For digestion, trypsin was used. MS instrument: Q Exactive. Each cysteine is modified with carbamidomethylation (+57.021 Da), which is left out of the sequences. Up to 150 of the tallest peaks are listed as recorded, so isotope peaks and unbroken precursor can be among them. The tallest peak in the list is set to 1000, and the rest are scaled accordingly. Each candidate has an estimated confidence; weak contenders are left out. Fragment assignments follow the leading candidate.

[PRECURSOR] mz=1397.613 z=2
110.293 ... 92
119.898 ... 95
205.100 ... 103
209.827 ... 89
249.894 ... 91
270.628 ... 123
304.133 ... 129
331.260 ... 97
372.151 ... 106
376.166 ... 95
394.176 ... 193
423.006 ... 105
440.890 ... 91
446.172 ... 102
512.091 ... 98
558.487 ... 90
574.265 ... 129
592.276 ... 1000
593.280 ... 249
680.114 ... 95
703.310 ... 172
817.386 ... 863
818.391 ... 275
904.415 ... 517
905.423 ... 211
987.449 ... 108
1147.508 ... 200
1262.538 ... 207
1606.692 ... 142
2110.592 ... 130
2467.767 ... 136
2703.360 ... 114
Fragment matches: [(394.176, "y3 +CSK"), (592.276, "y5 +PT"), (817.386, "y7 +PQ"), (904.415, "y8 +S"), (1147.508, "y10 +GW"), (1262.538, "y11 +D"), (1606.692, "y14 +CLA"), (304.133, "b3 +TMA"), (376.166, "y3-18"), (574.265, "y5-18"), (703.310, "y6-17"), (205.100, "a2"), (372.151, "AGQD internal"), (446.172, "PTCS internal"), (593.280, "y5+i"), (818.391, "y7+i"), (905.423, "y8+i")]
Sequence: TMAGQDEEVVQCLADGWSPQPTCSK (90%)
Mods: only the fixed ones; Theoretical neutral mass: 2793.2044 Da; Matched intensity: 75%; Bond coverage: 8 of 24; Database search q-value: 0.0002; Order not fixed by the main ion series: T1-A3, G4-Q11, C12-A14, G16-W17, P19-Q20, P21-T22, C23-K25